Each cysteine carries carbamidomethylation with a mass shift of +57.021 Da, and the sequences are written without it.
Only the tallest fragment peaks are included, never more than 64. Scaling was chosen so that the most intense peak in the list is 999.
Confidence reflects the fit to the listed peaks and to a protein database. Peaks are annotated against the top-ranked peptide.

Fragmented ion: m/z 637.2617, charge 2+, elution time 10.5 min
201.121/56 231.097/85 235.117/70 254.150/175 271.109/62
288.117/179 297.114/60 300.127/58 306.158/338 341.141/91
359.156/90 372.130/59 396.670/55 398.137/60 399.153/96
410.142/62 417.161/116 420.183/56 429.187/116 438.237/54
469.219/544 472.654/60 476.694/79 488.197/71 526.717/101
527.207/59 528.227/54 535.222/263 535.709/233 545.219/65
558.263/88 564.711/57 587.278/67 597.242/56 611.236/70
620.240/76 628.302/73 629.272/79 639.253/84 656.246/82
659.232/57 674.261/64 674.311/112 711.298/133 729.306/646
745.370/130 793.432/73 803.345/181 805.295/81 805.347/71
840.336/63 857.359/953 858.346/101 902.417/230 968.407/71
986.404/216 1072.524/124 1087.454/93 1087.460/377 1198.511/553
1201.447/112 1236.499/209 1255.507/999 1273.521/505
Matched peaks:
306.16,y2 +MR
469.22,y3 +Y
729.31,y5 +EM
857.36,y6 +Q
429.19,y6^2
986.40,y7 +E
1087.45,y8 +T
288.12,b3 +GET
417.16,b4 +E
545.22,b5 +Q
674.26,b6 +E
805.30,b7 +M
711.30,y5-H2O
840.34,y6-NH3
420.18,y6-H2O^2
968.41,y7-H2O
535.22,y8-H2O^2
535.71,y8-NH3^2
399.15,b4-H2O
527.21,b5-H2O
656.25,b6-H2O
1273.52,prec
231.10,int. ET
359.16,int. TEQ
488.20,int. ETEQ
Top hit: GETEQEMYMR (99%)
Modified residues: none | Mass error: -2.1 ppm | Bonds covered: 7 of 9 | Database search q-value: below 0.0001 | Precursor neutral mass: 1272.509 Da | Residues the ladder does not order: G1-E2, M9-R10

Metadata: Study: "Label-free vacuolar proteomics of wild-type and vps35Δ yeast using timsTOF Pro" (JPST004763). Organism of origin: Saccharomyces cerevisiae. Protein cleavage by trypsin. The spectra were recorded on timsTOF Pro.